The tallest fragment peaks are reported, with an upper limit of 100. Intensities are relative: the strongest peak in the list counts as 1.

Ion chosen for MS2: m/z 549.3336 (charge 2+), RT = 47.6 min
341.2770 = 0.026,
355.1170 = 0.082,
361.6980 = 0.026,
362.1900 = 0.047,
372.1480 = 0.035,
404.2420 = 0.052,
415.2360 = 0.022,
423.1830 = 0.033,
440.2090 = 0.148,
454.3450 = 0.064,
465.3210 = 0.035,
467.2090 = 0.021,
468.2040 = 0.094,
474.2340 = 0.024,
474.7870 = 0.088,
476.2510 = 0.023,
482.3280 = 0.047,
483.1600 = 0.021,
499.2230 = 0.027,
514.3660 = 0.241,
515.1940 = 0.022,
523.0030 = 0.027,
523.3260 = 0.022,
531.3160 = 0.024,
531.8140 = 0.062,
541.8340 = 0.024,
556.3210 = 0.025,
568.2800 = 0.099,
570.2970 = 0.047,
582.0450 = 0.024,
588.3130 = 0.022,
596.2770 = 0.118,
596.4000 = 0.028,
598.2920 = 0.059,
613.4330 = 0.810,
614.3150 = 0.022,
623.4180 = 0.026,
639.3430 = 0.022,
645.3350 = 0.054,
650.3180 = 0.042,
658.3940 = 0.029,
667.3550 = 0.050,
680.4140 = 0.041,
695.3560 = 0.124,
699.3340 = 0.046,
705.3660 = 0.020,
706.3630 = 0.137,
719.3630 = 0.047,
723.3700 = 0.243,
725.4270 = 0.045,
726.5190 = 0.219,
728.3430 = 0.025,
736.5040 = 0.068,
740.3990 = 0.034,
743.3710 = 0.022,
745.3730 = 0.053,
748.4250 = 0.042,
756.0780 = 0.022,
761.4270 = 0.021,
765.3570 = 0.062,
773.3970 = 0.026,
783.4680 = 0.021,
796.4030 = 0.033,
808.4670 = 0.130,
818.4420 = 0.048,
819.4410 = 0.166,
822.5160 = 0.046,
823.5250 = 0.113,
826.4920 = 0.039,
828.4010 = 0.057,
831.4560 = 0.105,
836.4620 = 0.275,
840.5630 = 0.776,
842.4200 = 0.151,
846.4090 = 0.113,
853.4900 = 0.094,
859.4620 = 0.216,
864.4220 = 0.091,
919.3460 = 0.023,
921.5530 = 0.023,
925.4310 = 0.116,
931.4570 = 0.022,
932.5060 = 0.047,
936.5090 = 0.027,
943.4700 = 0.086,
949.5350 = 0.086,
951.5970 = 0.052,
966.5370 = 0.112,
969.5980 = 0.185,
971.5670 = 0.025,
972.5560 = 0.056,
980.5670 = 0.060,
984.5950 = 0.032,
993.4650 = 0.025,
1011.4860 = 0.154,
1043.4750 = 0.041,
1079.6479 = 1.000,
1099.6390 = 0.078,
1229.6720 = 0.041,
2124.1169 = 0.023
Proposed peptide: QENIVRILL
Certainty: 0.99
Calculated mass: 1096.6604 Da | Intensity explained: 40% | Bonds covered: 7 of 8 | Protein match: Receptor-interacting serine/threonine-protein kinase 4 (RIPK4, P57078) | Position in protein: 597-605 | Species: Homo sapiens | Neutral mass: 1096.653 Da | Stretches of unproven order: none
Peak assignments:
355.1170: b3-NH3
361.6980: b6-H2O++
362.1900: b6-NH3++
372.1480: b3
468.2040: b4-NH3
474.7870: b8-H2O++
514.3660: y4
596.4000: y5-NH3
613.4330: y5
723.3700: b6-NH3
726.5190: y6
740.3990: b6
823.5250: y7-NH3
836.4620: b7-NH3
840.5630: y7
853.4900: b7
949.5350: b8-NH3
951.5970: y8-H2O
969.5980: y8

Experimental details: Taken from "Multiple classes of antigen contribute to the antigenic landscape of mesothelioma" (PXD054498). The sample analysed here came from Homo sapiens. These are peptides measured without any protease digest. Source instrument: Bruker Daltonics timsTOF series.